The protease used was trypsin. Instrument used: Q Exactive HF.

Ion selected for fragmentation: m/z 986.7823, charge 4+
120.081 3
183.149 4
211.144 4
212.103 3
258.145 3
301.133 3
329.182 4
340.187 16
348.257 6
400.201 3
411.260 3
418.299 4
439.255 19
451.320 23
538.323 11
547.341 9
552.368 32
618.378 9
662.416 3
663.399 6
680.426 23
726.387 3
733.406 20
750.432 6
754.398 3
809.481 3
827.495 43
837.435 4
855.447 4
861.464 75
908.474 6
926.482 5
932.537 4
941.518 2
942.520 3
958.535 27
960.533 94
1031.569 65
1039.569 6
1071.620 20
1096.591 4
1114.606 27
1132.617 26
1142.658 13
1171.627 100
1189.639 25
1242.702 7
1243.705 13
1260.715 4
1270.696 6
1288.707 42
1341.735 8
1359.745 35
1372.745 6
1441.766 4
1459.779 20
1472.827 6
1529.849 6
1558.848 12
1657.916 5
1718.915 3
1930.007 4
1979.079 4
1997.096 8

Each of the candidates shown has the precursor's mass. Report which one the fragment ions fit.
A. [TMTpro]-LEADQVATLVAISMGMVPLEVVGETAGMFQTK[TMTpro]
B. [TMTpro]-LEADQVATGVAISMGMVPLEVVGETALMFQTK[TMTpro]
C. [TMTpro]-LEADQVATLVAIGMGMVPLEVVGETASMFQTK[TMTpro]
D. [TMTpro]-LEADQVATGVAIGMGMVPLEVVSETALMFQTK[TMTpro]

D; [TMTpro]-LEADQVATGVAIGMGMVPLEVVSETALMFQTK[TMTpro].

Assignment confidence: very high
Labelled peaks: b9-H2O at 1171.627, b6 at 960.533, b5 at 861.464, b7 at 1031.569, y4 at 827.495, b10 at 1288.707, b11 at 1359.745, y2 at 552.368, b8-H2O at 1114.606, y5 at 958.535, b8 at 1132.617, b9 at 1189.639, y1 at 451.320, y3 at 680.426, b4 at 733.406, y6 at 1071.620, y10 at 1459.779, internal VPLE at 439.255, internal PLE at 340.187, y8 at 1243.705, y7 at 1142.658, y11 at 1558.848, internal PLEVV at 538.323, b2 at 547.341, b3 at 618.378, b11-H2O at 1341.735, y15 at 1997.096, b13 at 1529.849, y9 at 1372.745, b12 at 1472.827, b10-H2O at 1270.696, y3-NH3 at 663.399, y12 at 1657.916, b17-H2O at 1930.007, internal PL-CO at 183.149, internal VATG at 329.182, b1 at 418.299, internal PL at 211.144, y15-H2O at 1979.079, a6 at 932.537, y10-H2O at 1441.766, a10 at 1260.715, internal TGV at 258.145, y4-H2O at 809.481, b6-H2O at 942.520, immonium F at 120.081, y3-H2O at 662.416